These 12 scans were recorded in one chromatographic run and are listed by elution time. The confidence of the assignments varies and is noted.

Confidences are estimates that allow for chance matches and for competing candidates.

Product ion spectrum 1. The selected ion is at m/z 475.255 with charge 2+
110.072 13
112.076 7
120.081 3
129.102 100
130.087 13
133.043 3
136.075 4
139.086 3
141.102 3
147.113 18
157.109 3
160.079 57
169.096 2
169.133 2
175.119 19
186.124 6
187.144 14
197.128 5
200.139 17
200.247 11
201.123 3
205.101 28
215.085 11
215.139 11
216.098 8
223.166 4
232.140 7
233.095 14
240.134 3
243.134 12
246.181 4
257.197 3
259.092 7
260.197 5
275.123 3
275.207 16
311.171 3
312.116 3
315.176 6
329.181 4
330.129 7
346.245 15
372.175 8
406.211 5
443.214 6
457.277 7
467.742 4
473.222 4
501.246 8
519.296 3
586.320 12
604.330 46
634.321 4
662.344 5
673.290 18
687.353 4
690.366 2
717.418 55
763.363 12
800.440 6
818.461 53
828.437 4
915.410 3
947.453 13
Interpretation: MTIEEAKK (confidence 99%)
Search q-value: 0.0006
Taxon: Apis mellifera
Annotated peaks: 129.102 is y1-H2O | 717.418 is y6 | 818.461 is y7 | 604.330 is y5 | 205.101 is a2 | 147.113 is y1 | 275.207 is y2 | 346.245 is y3 | 233.095 is b2 | 130.087 is y1-NH3 | 586.320 is y5-H2O | 215.085 is b2-H2O | 372.175 is internal IEE | 330.129 is internal EEA | 457.277 is y4-H2O | 443.214 is internal IEEA | 329.181 is internal EAK | 473.222 is internal TIEE | 311.171 is internal EAK-H2O | 257.197 is y2-H2O

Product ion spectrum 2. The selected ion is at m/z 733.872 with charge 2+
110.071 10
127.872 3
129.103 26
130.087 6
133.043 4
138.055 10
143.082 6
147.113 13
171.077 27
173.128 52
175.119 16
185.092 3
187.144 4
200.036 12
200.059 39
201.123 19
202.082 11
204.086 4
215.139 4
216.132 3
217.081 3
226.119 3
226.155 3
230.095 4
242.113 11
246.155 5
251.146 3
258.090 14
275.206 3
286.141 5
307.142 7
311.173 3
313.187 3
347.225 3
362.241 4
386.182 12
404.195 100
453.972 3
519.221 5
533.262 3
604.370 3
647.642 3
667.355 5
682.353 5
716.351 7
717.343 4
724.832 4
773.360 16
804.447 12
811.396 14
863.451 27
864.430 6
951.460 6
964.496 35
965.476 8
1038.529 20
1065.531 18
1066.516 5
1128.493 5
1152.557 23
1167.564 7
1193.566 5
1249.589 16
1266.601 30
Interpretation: SINSTTGSDELSKK (confidence 99%)
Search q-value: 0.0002
Taxon: Apis mellifera
Annotated peaks: 173.128 is a2 | 964.496 is y9 | 1266.601 is y12 | 863.451 is y8 | 129.103 is y1-H2O | 1152.557 is y11 | 201.123 is b2 | 1065.531 is y10 | 1249.589 is y12-NH3 | 147.113 is y1 | 130.087 is y1-NH3 | 362.241 is y3 | 275.206 is y2 | 604.370 is y5

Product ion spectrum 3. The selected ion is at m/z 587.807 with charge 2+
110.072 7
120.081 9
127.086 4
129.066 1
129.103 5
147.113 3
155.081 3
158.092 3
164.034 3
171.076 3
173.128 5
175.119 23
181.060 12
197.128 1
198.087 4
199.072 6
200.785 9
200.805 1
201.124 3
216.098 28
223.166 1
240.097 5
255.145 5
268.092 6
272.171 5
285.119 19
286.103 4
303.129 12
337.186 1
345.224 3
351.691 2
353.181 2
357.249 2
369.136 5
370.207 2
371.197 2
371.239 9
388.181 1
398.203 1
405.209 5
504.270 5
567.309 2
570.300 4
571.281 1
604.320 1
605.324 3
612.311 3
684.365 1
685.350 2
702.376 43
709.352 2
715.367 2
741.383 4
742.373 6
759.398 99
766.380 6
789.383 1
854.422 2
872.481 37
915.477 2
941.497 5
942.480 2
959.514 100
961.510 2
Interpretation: SQSLGPTVTER (confidence 99%)
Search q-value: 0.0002
Taxon: Apis mellifera
Annotated peaks: 959.514 is y9 | 759.398 is y7 | 702.376 is y6 | 872.481 is y8 | 216.098 is b2 | 175.119 is y1 | 285.119 is b3-H2O | 303.129 is b3 | 199.072 is b2-NH3 | 742.373 is y7-NH3 | 405.209 is y3 | 173.128 is internal SL-CO | 941.497 is y9-H2O | 741.383 is y7-H2O | 286.103 is b3-NH3 | 198.087 is b2-H2O | 127.086 is internal GP-CO | 605.324 is y5 | 155.081 is internal GP | 158.092 is y1-NH3 | 201.124 is internal SL | 854.422 is b9-NH3 | 371.197 is y7-H2O++ | 685.350 is y6-NH3 | 351.691 is y6++ | 942.480 is y9-NH3 | 684.365 is y6-H2O | 388.181 is y3-NH3 | 398.203 is b4-H2O

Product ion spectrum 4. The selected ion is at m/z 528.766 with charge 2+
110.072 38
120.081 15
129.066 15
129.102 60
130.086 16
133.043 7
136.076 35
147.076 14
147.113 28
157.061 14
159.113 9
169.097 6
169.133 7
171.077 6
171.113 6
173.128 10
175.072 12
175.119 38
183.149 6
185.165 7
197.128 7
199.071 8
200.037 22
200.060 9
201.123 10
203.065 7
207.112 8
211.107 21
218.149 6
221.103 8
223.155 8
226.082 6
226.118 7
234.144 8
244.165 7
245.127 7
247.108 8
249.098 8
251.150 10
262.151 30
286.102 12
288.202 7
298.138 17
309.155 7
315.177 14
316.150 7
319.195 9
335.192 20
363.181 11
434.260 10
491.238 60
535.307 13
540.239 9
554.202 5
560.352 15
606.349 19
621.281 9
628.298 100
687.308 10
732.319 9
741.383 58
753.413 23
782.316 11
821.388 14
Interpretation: SSEFATVTSK (confidence 99%)
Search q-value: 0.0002
Taxon: Apis mellifera
Annotated peaks: 129.102 is y1-H2O | 147.113 is y1 | 753.413 is y7 | 335.192 is y3 | 606.349 is y6 | 130.086 is y1-NH3 | 120.081 is imm(F) | 157.061 is b2-H2O | 147.076 is a2 | 535.307 is y5 | 175.072 is b2 | 286.102 is b3-H2O | 434.260 is y4 | 234.144 is y2

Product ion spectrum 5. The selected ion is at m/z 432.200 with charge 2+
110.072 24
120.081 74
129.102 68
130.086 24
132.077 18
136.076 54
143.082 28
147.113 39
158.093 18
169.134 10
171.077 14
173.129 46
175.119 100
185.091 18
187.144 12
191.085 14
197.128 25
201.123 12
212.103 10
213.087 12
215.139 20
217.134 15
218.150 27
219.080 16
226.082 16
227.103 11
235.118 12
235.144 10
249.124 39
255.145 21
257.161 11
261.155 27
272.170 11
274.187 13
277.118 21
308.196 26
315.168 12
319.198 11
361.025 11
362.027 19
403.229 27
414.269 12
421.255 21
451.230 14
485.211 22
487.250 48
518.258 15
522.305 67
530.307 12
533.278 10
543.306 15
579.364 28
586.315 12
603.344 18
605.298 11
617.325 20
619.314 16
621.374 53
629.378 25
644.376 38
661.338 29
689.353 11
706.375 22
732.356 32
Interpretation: MDVDVER (confidence 85%)
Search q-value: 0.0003
Taxon: Apis mellifera
Annotated peaks: 175.119 is y1 | 732.356 is y6 | 403.229 is y3 | 617.325 is y5 | 158.093 is y1-NH3 | 219.080 is a2 | 518.258 is y4

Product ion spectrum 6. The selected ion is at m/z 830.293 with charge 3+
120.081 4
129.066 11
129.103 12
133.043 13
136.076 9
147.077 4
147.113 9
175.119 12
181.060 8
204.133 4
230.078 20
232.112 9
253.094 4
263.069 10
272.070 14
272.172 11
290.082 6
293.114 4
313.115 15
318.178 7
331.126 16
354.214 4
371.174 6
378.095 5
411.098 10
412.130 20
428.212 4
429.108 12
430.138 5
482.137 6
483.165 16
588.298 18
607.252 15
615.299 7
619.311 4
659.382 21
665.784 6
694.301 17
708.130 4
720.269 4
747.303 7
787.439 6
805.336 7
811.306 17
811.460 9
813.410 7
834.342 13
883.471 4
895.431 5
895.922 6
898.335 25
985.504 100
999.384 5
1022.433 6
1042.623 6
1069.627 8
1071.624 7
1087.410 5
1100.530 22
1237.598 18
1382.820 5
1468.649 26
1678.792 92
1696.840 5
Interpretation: DNTFC(+57.02)VDM(+15.99)DEC(+57.02)STSGM(+15.99)C(+57.02)ENGK (confidence 90%)
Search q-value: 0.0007
Taxon: Apis mellifera
Annotated peaks: 898.335 is y8 | 230.078 is b2 | 811.306 is y7 | 331.126 is b3 | 313.115 is b3-H2O | 607.252 is y5 | 133.043 is imm(C(cam)) | 834.342 is y8-CH4SO | 129.103 is y1-H2O | 147.113 is y1 | 318.178 is y3 | 999.384 is y9 | 120.081 is imm(F) | 204.133 is y2 | 720.269 is b6-NH3

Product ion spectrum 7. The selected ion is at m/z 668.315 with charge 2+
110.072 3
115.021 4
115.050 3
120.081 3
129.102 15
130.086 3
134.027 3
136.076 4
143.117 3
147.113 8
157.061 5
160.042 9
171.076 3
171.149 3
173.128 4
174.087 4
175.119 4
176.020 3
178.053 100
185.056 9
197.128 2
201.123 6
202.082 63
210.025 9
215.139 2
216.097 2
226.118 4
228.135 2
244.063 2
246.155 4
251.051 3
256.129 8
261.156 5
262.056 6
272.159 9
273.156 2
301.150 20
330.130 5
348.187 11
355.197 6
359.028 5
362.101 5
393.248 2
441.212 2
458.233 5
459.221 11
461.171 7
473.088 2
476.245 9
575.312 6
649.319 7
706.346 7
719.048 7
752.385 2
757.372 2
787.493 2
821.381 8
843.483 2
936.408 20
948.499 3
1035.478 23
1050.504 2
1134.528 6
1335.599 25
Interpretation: SNVVDDMVQSNK (confidence 99%)
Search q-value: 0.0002
Taxon: Apis mellifera
Annotated peaks: 202.082 is b2 | 1035.478 is y9 | 936.408 is y8 | 301.150 is b3 | 129.102 is y1-H2O | 459.221 is y4-NH3 | 348.187 is y3 | 476.245 is y4 | 185.056 is b2-NH3 | 821.381 is y7 | 147.113 is y1 | 461.171 is internal VDDM | 575.312 is y5 | 330.130 is internal VDD | 362.101 is internal DDM | 261.156 is y2 | 458.233 is y4-H2O | 174.087 is a2 | 130.086 is y1-NH3 | 273.156 is a3 | 228.135 is internal VQ | 216.097 is internal QS

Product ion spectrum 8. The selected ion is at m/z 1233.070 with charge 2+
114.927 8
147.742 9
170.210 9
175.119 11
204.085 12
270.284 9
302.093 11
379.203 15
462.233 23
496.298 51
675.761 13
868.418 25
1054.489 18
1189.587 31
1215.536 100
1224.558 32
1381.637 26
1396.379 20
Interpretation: QPVATATGNDEGGNVADADADLHAR (confidence 60%)
Annotated peaks: 496.298 is y4 | 1224.558 is prec-NH3++ | 1381.637 is y14 | 868.418 is y8 | 1054.489 is y10 | 175.119 is y1

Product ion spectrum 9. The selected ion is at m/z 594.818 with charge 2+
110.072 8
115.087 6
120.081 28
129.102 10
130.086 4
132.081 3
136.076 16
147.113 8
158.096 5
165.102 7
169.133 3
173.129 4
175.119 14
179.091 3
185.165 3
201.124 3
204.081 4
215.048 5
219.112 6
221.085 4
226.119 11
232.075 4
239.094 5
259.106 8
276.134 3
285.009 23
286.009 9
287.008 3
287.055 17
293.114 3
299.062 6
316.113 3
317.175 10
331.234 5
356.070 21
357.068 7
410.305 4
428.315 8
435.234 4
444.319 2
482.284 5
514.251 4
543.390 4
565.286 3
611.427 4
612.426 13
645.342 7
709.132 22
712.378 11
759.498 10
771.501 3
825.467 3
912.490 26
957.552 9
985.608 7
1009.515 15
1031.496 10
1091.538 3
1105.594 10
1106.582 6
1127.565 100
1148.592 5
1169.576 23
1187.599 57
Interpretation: AC(+57.02)GEEVVIAIK (confidence 90%)
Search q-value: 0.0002
Taxon: Apis mellifera
Annotated peaks: 129.102 is y1-H2O | 957.552 is y9 | 147.113 is y1 | 331.234 is y3 | 130.086 is y1-NH3 | 232.075 is b2 | 543.390 is y5 | 204.081 is a2 | 771.501 is y7 | 444.319 is y4

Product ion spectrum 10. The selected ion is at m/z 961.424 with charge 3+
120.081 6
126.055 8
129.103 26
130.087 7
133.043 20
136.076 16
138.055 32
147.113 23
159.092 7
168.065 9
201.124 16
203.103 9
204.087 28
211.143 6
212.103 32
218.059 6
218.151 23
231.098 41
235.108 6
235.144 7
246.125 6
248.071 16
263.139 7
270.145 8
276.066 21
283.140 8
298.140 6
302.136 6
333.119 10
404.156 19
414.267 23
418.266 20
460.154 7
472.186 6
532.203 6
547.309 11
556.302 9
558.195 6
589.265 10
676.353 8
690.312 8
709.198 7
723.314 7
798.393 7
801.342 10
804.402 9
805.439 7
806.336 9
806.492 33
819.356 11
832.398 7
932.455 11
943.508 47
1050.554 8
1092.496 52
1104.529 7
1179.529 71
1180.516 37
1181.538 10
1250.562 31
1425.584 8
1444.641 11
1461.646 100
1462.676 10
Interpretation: TEVSC(+57.02)LEVDIC(+57.02)DPNASC(+57.02)QQEESLAK (confidence 99%)
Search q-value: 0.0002
Taxon: Apis mellifera
Annotated peaks: 1461.646 is y13 | 1179.529 is y10 | 1092.496 is y9 | 231.098 is b2 | 212.103 is internal PN | 1250.562 is y11 | 129.103 is y1-H2O | 218.151 is y2 | 147.113 is y1 | 276.066 is internal C(+57.02)D | 133.043 is imm(C(cam)) | 418.266 is y4 | 201.124 is y2-NH3 | 248.071 is internal SC(+57.02) | 932.455 is y8 | 819.356 is b7 | 1444.641 is y13-NH3 | 547.309 is y5 | 801.342 is b7-H2O | 804.402 is y7 | 203.103 is a2 | 676.353 is y6 | 283.140 is internal PNA | 690.312 is b6 | 130.087 is y1-NH3

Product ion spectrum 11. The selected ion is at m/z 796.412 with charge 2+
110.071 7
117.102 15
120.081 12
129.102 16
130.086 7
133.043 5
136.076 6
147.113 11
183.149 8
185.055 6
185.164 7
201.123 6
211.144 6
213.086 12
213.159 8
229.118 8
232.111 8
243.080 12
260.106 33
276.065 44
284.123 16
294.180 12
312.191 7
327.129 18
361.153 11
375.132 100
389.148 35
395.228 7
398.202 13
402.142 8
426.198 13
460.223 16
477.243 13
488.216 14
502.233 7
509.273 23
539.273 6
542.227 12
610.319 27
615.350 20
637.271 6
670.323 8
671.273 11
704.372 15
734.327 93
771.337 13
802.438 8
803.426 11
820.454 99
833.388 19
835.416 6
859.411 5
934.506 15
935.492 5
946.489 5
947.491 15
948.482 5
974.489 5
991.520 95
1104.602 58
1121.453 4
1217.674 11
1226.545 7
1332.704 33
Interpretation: VC(+57.02)DILGNPLTNTFK (confidence 99%)
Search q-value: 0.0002
Taxon: Apis mellifera
Annotated peaks: 375.132 is b3 | 820.454 is y7 | 991.520 is y9 | 1104.602 is y10 | 276.065 is internal C(+57.02)D | 389.148 is internal C(+57.02)DI | 260.106 is b2 | 1332.704 is y12 | 610.319 is y5 | 509.273 is y4 | 129.102 is y1-H2O | 460.223 is a4 | 488.216 is b4 | 294.180 is y2 | 120.081 is imm(F) | 803.426 is y7-NH3 | 147.113 is y1 | 183.149 is internal PL-CO | 802.438 is y7-H2O | 232.111 is a2 | 229.118 is internal DI | 130.086 is y1-NH3 | 502.233 is internal C(+57.02)DIL | 395.228 is y3 | 312.191 is internal PLT | 211.144 is internal PL | 201.123 is internal DI-CO | 133.043 is imm(C(cam)) | 974.489 is y9-NH3

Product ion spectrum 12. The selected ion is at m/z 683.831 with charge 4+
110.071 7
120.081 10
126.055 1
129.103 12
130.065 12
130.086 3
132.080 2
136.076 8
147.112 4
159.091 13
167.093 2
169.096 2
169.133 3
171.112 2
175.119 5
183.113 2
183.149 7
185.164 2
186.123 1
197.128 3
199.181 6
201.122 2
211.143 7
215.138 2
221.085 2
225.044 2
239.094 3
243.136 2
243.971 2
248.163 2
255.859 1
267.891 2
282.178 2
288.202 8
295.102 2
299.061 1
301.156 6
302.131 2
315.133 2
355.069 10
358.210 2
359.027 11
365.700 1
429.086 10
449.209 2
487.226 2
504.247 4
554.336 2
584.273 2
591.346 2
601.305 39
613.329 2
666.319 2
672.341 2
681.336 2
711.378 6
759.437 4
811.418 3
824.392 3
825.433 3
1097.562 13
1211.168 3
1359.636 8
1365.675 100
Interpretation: LLQNLQEHDMHVMGIDWAPNTNR (confidence 90%)
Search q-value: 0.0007
Taxon: Apis mellifera
Annotated peaks: 601.305 is y5 | 159.091 is imm(W) | 1359.636 is b11 | 110.071 is imm(H) | 301.156 is y5++ | 199.181 is a2 | 175.119 is y1 | 504.247 is y4 | 487.226 is y8++ | 672.341 is y6 | 584.273 is y5-NH3

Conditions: The specimen is from Apis mellifera. Proteolysis was carried out with trypsin. The spectra were recorded on Q Exactive.